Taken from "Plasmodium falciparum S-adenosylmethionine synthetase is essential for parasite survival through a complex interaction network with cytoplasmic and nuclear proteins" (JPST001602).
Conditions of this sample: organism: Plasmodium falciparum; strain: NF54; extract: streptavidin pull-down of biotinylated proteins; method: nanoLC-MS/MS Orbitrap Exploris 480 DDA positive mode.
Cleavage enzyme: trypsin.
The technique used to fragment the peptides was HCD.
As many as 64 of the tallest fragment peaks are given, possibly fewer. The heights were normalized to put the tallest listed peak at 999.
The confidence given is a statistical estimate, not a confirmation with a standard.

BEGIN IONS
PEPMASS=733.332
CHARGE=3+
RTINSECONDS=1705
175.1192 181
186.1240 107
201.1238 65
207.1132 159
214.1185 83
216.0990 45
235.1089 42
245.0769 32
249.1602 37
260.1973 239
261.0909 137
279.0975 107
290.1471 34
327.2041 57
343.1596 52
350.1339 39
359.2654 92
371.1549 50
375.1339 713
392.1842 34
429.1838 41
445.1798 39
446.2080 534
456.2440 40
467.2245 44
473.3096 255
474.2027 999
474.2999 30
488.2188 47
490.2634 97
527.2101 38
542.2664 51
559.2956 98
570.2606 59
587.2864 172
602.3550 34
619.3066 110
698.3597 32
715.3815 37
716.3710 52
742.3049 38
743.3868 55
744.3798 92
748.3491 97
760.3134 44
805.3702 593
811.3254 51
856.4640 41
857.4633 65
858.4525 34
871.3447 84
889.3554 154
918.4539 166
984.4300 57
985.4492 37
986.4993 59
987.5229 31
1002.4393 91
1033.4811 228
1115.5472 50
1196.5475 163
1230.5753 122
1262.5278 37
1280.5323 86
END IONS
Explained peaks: 175.1192 [y1]; 290.1471 [y2]; 392.1842 [int. LYD]; 445.1798 [b8^2+]; 490.2634 [y4]; 527.2101 [b5-H2O]; 619.3066 [y5]; 742.3049 [b7-H2O]; 748.3491 [y6]; 760.3134 [b7]; 805.3702 [y7]; 871.3447 [b8-H2O]; 889.3554 [b8]; 918.4539 [y8]; 984.4300 [b9-H2O]; 1002.4393 [b9]; 1033.4811 [y9]; 1196.5475 [y10]; 1262.5278 [b11-H2O]; 1280.5323 [b11]
First choice: EGKDDSQELYDIGEESLDR
Reliability: 0.99
Mods: none
Molecular formula: C90H140N24O40
Backbone bonds with an ion: 11 of 18
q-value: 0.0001
Order not shown by the fragments: E1-Q7, S16-L17